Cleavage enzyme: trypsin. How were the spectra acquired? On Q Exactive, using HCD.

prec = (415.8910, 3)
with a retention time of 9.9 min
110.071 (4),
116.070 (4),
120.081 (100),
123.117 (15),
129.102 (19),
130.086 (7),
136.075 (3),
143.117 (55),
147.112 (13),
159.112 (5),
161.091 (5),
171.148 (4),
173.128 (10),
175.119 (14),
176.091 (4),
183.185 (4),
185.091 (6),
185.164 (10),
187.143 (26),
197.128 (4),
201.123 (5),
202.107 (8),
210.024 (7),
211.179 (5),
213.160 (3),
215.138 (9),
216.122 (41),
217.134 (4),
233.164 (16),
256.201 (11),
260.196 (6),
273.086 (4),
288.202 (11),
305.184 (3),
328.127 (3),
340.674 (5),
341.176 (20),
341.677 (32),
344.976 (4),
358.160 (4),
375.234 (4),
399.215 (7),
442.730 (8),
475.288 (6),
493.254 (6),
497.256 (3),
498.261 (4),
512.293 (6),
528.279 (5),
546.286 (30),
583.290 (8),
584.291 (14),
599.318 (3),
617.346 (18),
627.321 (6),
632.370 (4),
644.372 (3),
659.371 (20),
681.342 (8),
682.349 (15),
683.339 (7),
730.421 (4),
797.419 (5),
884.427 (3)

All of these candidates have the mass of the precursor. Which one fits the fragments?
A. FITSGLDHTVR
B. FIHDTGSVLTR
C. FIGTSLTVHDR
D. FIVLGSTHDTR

Choice A (FITSGLDHTVR). The matched b and y ions number 8 for A, 3 for B, 3 for C and 2 for D.

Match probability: 99%
Fragment matches:
imm F	120.081
a2	233.164
y1	175.119
y8^2	442.730
y7^2	399.215
y5	627.321
y9^2	493.254
y4	512.293
y7	797.419
imm H	110.071
y3	375.234